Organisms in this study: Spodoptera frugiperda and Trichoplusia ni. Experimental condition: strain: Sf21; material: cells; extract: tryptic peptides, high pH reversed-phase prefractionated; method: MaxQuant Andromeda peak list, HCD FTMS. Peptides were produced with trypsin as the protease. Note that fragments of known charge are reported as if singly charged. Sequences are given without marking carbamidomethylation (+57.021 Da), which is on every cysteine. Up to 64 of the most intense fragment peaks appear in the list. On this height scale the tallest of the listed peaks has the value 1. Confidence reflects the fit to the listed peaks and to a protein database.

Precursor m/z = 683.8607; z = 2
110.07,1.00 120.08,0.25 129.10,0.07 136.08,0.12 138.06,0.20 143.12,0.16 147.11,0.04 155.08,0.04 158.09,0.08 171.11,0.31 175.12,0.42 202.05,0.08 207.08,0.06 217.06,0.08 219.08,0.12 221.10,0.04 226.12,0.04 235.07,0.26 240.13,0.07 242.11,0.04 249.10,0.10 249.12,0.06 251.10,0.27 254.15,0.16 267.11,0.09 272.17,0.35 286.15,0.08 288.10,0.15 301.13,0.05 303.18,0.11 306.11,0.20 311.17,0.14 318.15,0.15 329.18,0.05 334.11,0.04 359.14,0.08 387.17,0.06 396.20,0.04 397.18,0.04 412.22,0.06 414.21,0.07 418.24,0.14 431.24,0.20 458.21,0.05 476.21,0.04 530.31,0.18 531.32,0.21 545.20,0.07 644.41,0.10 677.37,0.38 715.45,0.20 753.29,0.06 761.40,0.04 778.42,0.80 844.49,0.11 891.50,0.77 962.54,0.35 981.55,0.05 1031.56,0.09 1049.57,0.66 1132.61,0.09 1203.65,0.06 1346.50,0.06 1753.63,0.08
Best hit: VAM(+15.99)SALTFVQQR
Conf.: confident
Formula: C59H99N17O18S
Matched intensity: 62%
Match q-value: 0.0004
Precursor neutral mass: 1365.707 Da
Assigned peaks: Imm-F at 120.08, a2 at 143.12, y1-NH3 at 158.09, b2 at 171.11, y1 at 175.12, M(+15.99)S-CO internal at 207.08, M(+15.99)S-H2O internal at 217.06, AM(+15.99) internal at 219.08, M(+15.99)S internal at 235.07, TF internal at 249.12, b3-CH4SO at 254.15, y2-NH3 at 286.15, AM(+15.99)S-H2O internal at 288.10, y2 at 303.18, AM(+15.99)S internal at 306.11, b3 at 318.15, b4-H2O at 387.17, b5-CH4SO at 412.22, y3-NH3 at 414.21, y3 at 431.24, b5-H2O at 458.21, b5 at 476.21, y4 at 530.31, y5 at 677.37, y6-NH3 at 761.40, y6 at 778.42, y7 at 891.50, y8 at 962.54, y9-H2O at 1031.56, y9 at 1049.57, y10-CH4SO at 1132.61, y11-CH4SO at 1203.65